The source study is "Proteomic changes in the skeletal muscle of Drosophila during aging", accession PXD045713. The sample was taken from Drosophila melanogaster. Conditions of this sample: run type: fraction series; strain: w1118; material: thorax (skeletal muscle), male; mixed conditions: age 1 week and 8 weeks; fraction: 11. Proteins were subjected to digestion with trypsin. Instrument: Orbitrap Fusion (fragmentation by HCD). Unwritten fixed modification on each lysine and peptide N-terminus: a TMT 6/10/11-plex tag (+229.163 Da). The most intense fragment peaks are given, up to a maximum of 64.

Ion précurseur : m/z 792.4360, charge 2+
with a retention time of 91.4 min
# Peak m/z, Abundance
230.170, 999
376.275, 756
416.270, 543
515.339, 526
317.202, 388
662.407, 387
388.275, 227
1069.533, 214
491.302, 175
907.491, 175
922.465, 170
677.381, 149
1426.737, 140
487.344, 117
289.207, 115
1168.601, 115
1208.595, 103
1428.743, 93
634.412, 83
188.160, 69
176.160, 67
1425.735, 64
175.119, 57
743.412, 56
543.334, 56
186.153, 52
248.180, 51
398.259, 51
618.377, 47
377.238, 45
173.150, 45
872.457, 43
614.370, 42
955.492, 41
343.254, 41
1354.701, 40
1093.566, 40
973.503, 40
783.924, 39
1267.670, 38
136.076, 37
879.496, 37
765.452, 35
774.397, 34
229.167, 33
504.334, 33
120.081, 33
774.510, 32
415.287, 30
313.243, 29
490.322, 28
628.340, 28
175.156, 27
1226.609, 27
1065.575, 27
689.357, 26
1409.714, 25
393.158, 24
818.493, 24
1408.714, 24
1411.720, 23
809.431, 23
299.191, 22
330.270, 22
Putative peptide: SVVFMNWDK
ID confidence: 0.99
Mods: only the fixed ones | Elemental formula: C68[13C]8H116N14[15N]2O18S | Calculated mass: 1582.8583 Da | Precursor mass error: -0.6 ppm | Backbone bonds with an ion: 7 of 8 | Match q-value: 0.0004 | Protein: Bifunctional glutamate/proline--tRNA ligase (GluProRS, P28668) | Neutral mass: 1582.857 Da | Order not shown by the fragments: M5-N6
Fragment assignments: 120.081: Imm-F, 230.170: whole tag, 289.207: a1+, 317.202: b1+, 376.275: y1+, 388.275: a2+, 393.158: internal-FMN, 398.259: b2-H2O+, 416.270: b2+, 487.344: a3+, 491.302: y2+, 515.339: b3+, 634.412: a4+, 662.407: b4+, 677.381: y3+, 774.397: y4-NH3+, 783.924: p-NH3++, 879.496: a6+, 907.491: b6+, 922.465: y5+, 1065.575: a7+, 1069.533: y6+, 1093.566: b7+, 1168.601: y7+, 1208.595: b8+, 1267.670: y8+